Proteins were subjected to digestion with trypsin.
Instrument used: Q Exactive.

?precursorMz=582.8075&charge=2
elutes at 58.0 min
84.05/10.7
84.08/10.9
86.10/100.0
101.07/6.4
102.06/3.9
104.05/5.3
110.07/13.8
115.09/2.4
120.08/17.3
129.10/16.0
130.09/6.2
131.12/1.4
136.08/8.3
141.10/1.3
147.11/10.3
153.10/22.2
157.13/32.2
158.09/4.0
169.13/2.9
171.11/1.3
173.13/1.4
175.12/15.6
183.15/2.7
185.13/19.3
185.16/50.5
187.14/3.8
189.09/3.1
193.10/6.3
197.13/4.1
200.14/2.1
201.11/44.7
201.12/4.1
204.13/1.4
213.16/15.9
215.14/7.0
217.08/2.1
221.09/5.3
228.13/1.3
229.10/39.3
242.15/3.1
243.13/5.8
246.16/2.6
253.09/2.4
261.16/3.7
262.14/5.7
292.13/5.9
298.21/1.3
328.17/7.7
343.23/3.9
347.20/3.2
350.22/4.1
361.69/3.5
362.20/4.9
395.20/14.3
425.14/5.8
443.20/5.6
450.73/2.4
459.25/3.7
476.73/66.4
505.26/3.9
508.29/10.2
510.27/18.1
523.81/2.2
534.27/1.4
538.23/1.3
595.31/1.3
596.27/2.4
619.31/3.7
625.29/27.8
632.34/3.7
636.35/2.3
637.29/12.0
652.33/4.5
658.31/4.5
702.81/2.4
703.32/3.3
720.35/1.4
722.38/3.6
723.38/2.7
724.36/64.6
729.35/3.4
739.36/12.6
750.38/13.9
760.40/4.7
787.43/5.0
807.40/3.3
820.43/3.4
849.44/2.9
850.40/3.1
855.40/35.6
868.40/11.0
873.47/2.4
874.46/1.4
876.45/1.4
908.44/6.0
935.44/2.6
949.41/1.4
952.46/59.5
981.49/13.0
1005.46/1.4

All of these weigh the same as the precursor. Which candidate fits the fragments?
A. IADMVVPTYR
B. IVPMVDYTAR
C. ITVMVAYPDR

Best fit: B
The b and y ion matches total 2 for A, 10 for B and 2 for C.

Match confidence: secure, 99%
Peak annotations:
  86.10 imm L/I
  104.05 imm M
  136.08 imm Y
  158.09 y1-NH3
  169.13 internal-VP-CO
  175.12 y1
  185.16 a2
  197.13 internal-VP
  201.11 internal-PM-CO
  213.16 b2
  229.10 internal-PM
  246.16 y2
  328.17 internal-VPM
  347.20 y3
  443.20 internal-PMVD
  476.73 y8^2+
  510.27 y4
  625.29 y5
  724.36 y6
  855.40 y7
  952.46 y8
Probable co-eluting peptide: AIIESFGSVDK (2+), giving y1 147.11, b2 185.13, y2 262.14, b3 298.21, y5 505.26, y6 652.33, y7 739.36, y8 868.40, y9 981.49